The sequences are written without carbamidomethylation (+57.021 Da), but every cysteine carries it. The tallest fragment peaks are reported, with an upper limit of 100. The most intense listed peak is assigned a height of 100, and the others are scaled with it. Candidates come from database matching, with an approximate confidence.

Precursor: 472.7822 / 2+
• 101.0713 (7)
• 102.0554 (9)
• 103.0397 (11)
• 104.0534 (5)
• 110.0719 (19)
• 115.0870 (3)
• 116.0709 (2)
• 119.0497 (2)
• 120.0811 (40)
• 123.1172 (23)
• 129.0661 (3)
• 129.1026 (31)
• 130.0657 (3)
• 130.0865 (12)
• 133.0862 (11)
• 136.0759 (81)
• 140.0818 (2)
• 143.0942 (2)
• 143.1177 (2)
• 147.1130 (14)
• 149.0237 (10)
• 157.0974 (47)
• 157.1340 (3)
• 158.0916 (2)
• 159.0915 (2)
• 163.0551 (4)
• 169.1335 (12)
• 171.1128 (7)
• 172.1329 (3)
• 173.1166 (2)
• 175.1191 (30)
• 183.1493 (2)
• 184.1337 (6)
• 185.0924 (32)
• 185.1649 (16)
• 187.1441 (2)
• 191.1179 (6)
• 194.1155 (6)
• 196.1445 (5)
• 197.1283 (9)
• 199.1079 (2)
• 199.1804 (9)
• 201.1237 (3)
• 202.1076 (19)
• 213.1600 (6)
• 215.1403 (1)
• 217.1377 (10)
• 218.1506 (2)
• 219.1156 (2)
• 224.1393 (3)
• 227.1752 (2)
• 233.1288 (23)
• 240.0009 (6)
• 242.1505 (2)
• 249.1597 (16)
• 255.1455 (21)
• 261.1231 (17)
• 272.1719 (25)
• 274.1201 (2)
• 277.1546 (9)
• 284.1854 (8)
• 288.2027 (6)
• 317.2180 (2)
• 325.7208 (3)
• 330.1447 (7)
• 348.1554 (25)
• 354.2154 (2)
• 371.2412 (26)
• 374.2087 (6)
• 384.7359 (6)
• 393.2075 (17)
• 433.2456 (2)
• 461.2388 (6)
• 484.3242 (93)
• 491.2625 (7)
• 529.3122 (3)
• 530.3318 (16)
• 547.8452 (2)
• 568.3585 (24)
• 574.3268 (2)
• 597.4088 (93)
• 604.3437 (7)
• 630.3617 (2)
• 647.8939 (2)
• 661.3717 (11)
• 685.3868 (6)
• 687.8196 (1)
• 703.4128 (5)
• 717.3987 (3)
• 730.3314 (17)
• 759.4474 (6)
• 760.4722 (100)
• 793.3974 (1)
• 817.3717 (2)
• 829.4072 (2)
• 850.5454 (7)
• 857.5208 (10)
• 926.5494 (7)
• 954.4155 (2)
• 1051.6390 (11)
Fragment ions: 175.1191 y1, 272.1719 y2, 371.2412 y3, 484.3242 y4, 597.4088 y5, 760.4722 y6, 857.5208 y7, 185.0924 b2, 348.1554 b3, 461.2388 b4, 574.3268 b5, 158.0916 y1-17, 255.1455 y2-17, 354.2154 y3-17, 330.1447 b3-18, 157.0974 a2, 433.2456 a4, 169.1335 int. VP-28, 185.1649 int. LV-28, 197.1283 int. VP, 199.1804 int. LL-28, 213.1600 int. LV, 227.1752 int. LL, 233.1288 int. PY-28, 249.1597 int. YL-28, 261.1231 int. PY, 277.1546 int. YL, 374.2087 int. PYL, 136.0759 Imm-Y
Best hit: SPYLLVPR, 99%
Mods: none
Molecular formula: C45H73N11O11
Calculated monoisotopic mass: 943.5491 Da
Error: +0.8 ppm
Intensity explained: 59%
Bond coverage: 7 of 7
From protein: Calpain, putative cysteine peptidase, Clan CA, family C2, putative (TB927.1.2120, Q4GZ09)
Residues: 636-643
Order taken from the database: none

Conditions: The biological material was derived from Trypanosoma brucei. Conditions of this sample: material: cells; time: bloodstream form. Protease for the digest: trypsin. Measured on Q Exactive. Multiply charged fragments may be listed at their singly charged m/z, since the data were charge-deconvoluted.